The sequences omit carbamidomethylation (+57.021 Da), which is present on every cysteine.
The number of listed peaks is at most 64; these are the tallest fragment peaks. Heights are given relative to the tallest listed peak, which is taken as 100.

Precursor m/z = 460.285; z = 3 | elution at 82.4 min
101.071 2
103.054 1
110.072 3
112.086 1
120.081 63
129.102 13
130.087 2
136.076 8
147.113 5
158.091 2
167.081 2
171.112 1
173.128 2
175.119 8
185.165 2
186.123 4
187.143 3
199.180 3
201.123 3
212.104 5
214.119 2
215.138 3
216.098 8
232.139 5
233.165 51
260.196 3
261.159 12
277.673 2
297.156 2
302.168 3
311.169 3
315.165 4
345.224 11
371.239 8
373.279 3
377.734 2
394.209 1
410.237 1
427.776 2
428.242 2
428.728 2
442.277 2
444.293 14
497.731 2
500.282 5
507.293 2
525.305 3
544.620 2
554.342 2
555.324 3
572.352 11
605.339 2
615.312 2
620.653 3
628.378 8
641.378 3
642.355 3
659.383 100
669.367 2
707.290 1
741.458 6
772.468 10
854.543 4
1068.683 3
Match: PNVTIILKEPVR
Match probability: 90%
Alternative assignments: n/a
PTMs: none | Formula: C63H111N17O17 | Intensity explained: 14% | Bond coverage: 8 of 11 | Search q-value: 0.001 | Source protein: Ribosome-binding protein 1 (Rrbp1, Q99PL5) | Location: 90-101 | Neutral mass: 1377.833 Da | Residues the ladder does not order: P1-N2, T4-I5, P10-V11
Assignments: 112.09 imm. R-NH3 | 158.09 y1-NH3 | 175.12 y1 | 186.12 y3++ | 212.10 b2 | 311.17 b3 | 371.24 y3 | 394.21 b4-H2O | 427.78 y7++ | 500.28 y4 | 507.29 b5-H2O | 525.31 b5 | 628.38 y5 | 741.46 y6 | 854.54 y7 | 1068.68 y9

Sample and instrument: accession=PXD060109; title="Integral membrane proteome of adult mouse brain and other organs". Sample source (organism): Mus musculus. Sample conditions: genotype: wild type; material: spleen; extract: integral membrane fraction (carbonate-extracted); time: adult. Enzyme: trypsin.